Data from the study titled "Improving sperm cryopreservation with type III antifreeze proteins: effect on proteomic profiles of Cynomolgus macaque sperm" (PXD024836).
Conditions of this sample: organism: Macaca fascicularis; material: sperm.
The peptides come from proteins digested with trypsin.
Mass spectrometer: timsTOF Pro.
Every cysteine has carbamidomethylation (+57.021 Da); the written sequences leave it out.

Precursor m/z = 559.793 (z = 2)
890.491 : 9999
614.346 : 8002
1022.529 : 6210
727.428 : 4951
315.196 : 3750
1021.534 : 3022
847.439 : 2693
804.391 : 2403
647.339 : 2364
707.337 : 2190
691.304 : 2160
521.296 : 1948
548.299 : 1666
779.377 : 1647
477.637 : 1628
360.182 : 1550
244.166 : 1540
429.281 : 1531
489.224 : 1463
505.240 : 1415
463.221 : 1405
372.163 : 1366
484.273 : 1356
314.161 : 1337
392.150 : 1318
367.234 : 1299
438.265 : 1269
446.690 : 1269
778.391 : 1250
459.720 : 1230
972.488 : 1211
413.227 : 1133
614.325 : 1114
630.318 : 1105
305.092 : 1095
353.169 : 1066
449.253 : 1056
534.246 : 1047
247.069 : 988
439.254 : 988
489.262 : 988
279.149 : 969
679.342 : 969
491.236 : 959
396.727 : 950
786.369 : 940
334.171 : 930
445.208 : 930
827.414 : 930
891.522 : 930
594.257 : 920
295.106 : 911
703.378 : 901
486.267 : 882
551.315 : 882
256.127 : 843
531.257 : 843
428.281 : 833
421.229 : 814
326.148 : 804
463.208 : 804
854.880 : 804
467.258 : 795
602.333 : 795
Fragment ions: 244.17: y2, 315.20: y3, 334.17: internal YLG, 428.28: y4, 505.24: b4, 614.35: y6, 691.30: b6, 727.43: y7, 786.37: b7-H2O, 804.39: b7, 890.49: y8, 972.49: b9, 1021.53: y9
Possible identities:
- PMYLGELAPK	confident
PTMs: none; Backbone bonds with an ion: 8 of 9; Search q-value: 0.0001; Precursor neutral mass: 1117.571 Da